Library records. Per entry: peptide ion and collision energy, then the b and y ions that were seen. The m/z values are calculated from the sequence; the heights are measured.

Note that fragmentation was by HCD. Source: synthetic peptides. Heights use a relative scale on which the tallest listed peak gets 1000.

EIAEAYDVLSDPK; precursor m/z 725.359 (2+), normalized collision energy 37
(147.11 80) <y1>
(243.13 220) <b2>
(244.17 1000) <y2>
(314.17 80) <b3>
(359.19 60) <y3>
(443.21 30) <b4>
(446.22 150) <y4>
(514.25 10) <b5>
(559.31 150) <y5>
(658.38 120) <y6>
(773.40 130) <y7>
(936.47 130) <y8>
(1007.50 150) <y9>
(1136.55 50) <y10>
(1207.58 80) <y11>

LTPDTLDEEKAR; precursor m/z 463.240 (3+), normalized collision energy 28
(175.12 20) <y1>
(215.14 220) <b2>
(246.16 30) <y2>
(252.15 20) <y4 2+>
(316.67 20) <y5 2+>
(374.19 20) <y6 2+>
(374.25 40) <y3>
(427.22 20) <b4>
(430.73 20) <y7 2+>
(481.25 160) <y8 2+>
(503.29 40) <y4>
(538.76 200) <y9 2+>
(587.29 1000) <y10 2+>
(632.34 50) <y5>
(637.81 50) <y11 2+>
(747.36 100) <y6>
(860.45 40) <y7>
(961.49 60) <y8>
(1076.52 40) <y9>

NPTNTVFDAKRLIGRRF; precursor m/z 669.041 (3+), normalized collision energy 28
(166.09 205) <y1>
(212.10 454) <b2>
(313.15 159) <b3>
(322.19 45) <y2>
(427.19 91) <b4>
(558.86 591) <y9 2+>
(616.37 91) <y10 2+>
(689.91 387) <y11 2+>
(739.44 409) <y12 2+>
(789.96 500) <y13 2+>
(846.99 1000) <y14 2+>
(897.51 773) <y15 2+>
(946.04 114) <y16 2+>

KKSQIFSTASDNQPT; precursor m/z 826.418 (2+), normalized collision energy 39
(120.07 70) <y1>
(217.12 1000) <y2>
(257.20 110) <b2>
(344.23 20) <b3>
(472.29 50) <b4>
(585.37 100) <b5>
(597.31 20) <b11 2+>
(732.44 80) <b6>
(819.47 30) <b7>
(920.52 30) <b8>
(991.56 30) <b9>
(1193.62 30) <b11>
(1307.66 20) <b12>
(1435.72 10) <b13>

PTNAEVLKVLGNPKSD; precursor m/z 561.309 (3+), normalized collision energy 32
(134.04 410) <y1>
(199.11 590) <b2>
(221.08 513) <y2>
(313.15 256) <b3>
(349.17 128) <y3>
(384.19 179) <b4>
(446.22 1000) <y4>
(476.78 256) <b9 2+>
(479.27 231) <y9 2+>
(513.23 564) <b5>
(533.32 231) <b10 2+>
(612.30 692) <b6>
(617.29 564) <y6>
(618.85 154) <b12 2+>
(685.39 359) <y13 2+>
(725.38 410) <b7>
(730.37 769) <y7>
(742.41 461) <y14 2+>
(792.93 487) <y15 2+>
(829.44 461) <y8>
(853.48 154) <b8>
(957.54 205) <y9>
(1070.62 128) <y10>

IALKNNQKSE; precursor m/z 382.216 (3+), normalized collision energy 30
(148.06 410) <y1>
(185.13 660) <b2>
(235.09 650) <y2>
(363.19 300) <y3>
(424.22 710) <y7 2+>
(480.76 860) <y8 2+>
(516.28 1000) <y9 2+>
(605.29 350) <y5>
(719.33 720) <y6>
(847.43 750) <y7>

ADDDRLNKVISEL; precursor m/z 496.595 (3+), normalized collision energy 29
(132.10 1000) <y1>
(187.07 460) <b2>
(261.14 70) <y2>
(302.10 50) <b3>
(348.18 140) <y3>
(400.68 10) <b7 2+>
(417.13 10) <b4>
(461.26 50) <y4>
(464.73 90) <b8 2+>
(514.26 210) <b9 2+>
(536.33 60) <y9 2+>
(570.80 130) <b10 2+>
(593.84 260) <y10 2+>
(614.32 110) <b11 2+>
(651.36 930) <y11 2+>
(678.84 170) <b12 2+>
(686.31 50) <b6>
(708.87 790) <y12 2+>
(800.35 140) <b7>
(802.47 10) <y7>
(928.45 70) <b8>
(1027.52 40) <b9>
(1140.60 10) <b10>

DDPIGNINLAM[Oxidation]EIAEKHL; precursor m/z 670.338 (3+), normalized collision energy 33
(132.10 250) <y1>
(231.06 470) <b2>
(269.16 1000) <y2>
(299.17 100) <y5 2+>
(328.11 850) <b3>
(355.71 90) <y6 2+>
(397.26 320) <y3>
(420.23 50) <y7 2+>
(441.20 80) <b4>
(493.75 180) <y8 2+>
(498.22 80) <b5>
(526.30 250) <y4>
(529.27 190) <y9 2+>
(585.81 120) <y10 2+>
(597.34 660) <y5>
(612.26 30) <b6>
(642.83 290) <y11 2+>
(699.38 160) <y12 2+>
(710.42 280) <y6>
(756.40 140) <y13 2+>
(784.91 930) <y14 2+>
(839.46 280) <y7>
(841.45 270) <y15 2+>
(889.98 220) <y16 2+>
(986.50 240) <y8>
(1057.53 280) <y9>
(1170.62 90) <y10>
(1284.66 80) <y11>